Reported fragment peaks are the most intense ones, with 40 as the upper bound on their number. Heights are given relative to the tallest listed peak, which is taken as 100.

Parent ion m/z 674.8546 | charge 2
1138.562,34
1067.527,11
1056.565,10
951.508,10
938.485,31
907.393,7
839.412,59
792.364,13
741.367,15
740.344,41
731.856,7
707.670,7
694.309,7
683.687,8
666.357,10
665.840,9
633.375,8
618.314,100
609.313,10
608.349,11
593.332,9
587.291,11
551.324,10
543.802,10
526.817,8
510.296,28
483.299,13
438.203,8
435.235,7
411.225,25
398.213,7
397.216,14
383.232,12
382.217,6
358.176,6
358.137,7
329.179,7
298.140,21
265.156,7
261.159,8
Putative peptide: LPAEVVEETYAK
ID confidence: 0.99
PTMs: none | Bonds covered: 6 of 11 | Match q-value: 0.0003 | Protein: Adenine phosphoribosyltransferase (apt, A0A5C6LHI2) | Location: 86-97 | Residues whose order the peaks leave open: E7-K12
Labelled peaks: 618.31 is y11²⁺ | 839.41 is y7 | 740.34 is y6 | 1138.56 is y10 | 938.49 is y8 | 510.30 is b5 | 411.23 is b4 | 298.14 is int. PAE | 383.23 is a4 | 1067.53 is y9 | 609.31 is y11-H2O²⁺ | 665.84 is parent-H2O²⁺

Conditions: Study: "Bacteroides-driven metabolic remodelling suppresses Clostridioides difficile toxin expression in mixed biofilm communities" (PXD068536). Source species: Phocaeicola dorei CL02T00C15. Proteins were digested with trypsin. The measurements were made on timsTOF Pro.